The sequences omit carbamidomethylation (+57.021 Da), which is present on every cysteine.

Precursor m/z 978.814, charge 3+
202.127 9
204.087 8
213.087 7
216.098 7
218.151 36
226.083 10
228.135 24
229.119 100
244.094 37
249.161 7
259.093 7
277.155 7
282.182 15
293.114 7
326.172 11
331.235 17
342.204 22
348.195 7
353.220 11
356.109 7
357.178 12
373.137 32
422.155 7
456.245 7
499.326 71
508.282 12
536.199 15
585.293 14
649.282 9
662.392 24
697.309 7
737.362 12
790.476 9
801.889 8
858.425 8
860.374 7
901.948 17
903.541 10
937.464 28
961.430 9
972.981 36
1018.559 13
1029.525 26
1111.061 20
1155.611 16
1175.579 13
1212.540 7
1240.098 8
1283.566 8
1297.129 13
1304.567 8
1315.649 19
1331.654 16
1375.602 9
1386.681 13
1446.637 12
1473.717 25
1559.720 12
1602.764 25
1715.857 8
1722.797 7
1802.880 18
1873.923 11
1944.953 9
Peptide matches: {"DLINEEYLAASIESACHDIQYPAIAK": "99%"}
Elemental formula: C129H200N32O44S | Bond coverage: 21 of 25 | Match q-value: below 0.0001 | Measured neutral mass: 2933.420 Da | Order not fixed by the main ion series: D1-L2, I19-Q20, P22-A23, A25-K26
Fragment assignments: 229.119 (b2), 499.326 (y5), 244.094 (int. NE), 218.151 (y2), 972.981 (y18^2+), 373.137 (int. NEE), 937.464 (y17^2+), 1029.525 (y19^2+), 1473.717 (y13), 1602.764 (y14), 228.135 (int. IN), 662.392 (y6), 342.204 (b3), 1111.061 (y20^2+), 1315.649 (y11), 1802.880 (y16), 901.948 (y16^2+), 331.235 (y3), 1155.611 (y10), 536.199 (int. NEEY), 282.182 (int. PAI), 585.293 (b5), 1386.681 (y12), 1175.579 (y21^2+), 1018.559 (y9), 1297.129 (y23^2+), 357.178 (int. INE), 737.362 (y13^2+), 1873.923 (y17), 353.220 (int. PAIA), 903.541 (y8), 226.083 (int. NE-H2O), 1944.953 (y18), 1715.857 (y15), 1240.098 (y22^2+), 801.889 (y14^2+), 858.425 (y15^2+), 860.374 (b7-NH3), 277.155 (int. YL), 456.245 (b4), 216.098 (int. NE-CO), 697.309 (b6-NH3), 249.161 (int. YL-CO), 422.155 (int. EEY), 348.195 (int. YLA), 293.114 (int. EY), 259.093 (int. EE)

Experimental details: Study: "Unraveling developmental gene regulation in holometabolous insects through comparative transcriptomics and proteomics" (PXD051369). The sample is from Bombyx mori. The sample: material: whole animal; time: pupa, day 3 post-pupation; stage: pupa. The digest was prepared with trypsin. Fragmentation was carried out by HCD, with Orbitrap Exploris 480 as the instrument.